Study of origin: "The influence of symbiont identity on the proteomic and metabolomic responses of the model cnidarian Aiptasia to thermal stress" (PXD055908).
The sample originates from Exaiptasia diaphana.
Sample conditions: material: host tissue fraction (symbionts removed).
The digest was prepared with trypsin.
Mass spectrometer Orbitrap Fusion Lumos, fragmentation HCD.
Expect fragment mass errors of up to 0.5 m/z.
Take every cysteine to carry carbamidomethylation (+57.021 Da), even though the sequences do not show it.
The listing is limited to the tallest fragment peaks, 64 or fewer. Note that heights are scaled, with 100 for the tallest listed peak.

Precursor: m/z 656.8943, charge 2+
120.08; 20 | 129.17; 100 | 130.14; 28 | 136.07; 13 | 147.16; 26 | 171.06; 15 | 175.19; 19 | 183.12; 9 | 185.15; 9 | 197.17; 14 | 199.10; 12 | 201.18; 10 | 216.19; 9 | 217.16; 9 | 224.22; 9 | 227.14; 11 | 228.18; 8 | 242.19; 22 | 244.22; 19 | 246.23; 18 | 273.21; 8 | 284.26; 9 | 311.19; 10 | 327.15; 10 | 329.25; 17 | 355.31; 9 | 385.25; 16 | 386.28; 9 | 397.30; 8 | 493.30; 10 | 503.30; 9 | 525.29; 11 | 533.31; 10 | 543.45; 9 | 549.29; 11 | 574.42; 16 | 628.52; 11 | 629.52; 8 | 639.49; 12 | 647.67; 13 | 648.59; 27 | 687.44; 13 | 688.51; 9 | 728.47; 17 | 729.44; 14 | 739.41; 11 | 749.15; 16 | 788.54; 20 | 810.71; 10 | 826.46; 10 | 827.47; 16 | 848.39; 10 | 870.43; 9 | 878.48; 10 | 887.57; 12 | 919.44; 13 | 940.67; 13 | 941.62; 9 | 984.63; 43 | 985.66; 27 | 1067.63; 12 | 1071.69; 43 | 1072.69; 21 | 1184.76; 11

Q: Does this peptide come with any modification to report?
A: Negative.

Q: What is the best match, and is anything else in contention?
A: KLSPVTLAQEVK
ID confidence: very high
Runners-up: none

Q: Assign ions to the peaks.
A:
129.17: y1-18
147.16: y1
224.22: b2-18
242.19: b2
246.23: y2
311.19: b3-18
329.25: b3
503.30: y4
574.42: y5
687.44: y6
788.54: y7
810.71: b8
887.57: y8
984.63: y9
985.66: y9 isotope
1067.63: b10
1071.69: y10
1072.69: y10 isotope
1184.76: y11

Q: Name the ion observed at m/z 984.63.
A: At m/z 984.63 the ion is y9, which denotes the last 9 residues (PVTLAQEVK), charge 1+.

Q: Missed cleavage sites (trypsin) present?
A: 1, on the C-terminal side of K1.